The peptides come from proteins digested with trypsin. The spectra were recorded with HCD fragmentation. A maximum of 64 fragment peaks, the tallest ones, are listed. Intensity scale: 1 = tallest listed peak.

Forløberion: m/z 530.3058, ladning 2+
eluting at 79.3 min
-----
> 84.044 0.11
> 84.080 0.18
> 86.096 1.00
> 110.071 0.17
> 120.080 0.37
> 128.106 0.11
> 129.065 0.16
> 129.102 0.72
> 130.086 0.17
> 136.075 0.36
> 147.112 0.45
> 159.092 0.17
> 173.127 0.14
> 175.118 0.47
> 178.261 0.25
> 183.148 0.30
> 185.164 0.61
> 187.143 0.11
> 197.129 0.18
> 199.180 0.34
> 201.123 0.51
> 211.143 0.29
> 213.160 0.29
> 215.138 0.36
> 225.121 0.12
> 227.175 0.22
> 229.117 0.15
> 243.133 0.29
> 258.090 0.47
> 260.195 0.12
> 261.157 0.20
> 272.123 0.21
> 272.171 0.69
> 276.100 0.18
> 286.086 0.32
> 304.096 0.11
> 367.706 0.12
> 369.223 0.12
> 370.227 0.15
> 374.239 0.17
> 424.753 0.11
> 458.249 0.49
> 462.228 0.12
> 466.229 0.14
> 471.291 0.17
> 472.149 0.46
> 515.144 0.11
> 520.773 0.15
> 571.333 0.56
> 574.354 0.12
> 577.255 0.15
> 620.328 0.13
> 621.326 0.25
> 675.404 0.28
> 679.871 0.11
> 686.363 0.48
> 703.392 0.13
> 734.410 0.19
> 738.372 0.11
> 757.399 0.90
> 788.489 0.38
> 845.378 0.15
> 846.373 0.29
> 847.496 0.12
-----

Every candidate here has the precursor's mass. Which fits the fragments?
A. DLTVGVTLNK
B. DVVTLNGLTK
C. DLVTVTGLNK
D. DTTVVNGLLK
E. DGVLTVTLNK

Candidate E, DGVLTVTLNK. Matched b and y ions: 6 for A, 1 for B, 5 for C, 2 for D and 8 for E.

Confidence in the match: 99%
Matched peaks: 147.112 = y1 | 261.157 = y2 | 374.239 = y3 | 574.354 = y5 | 675.404 = y6 | 788.489 = y7 | 272.123 = b3 | 686.363 = b7 | 129.102 = y1-H2O | 130.086 = y1-NH3 | 84.080 = immonium K-NH3 | 86.096 = immonium L/I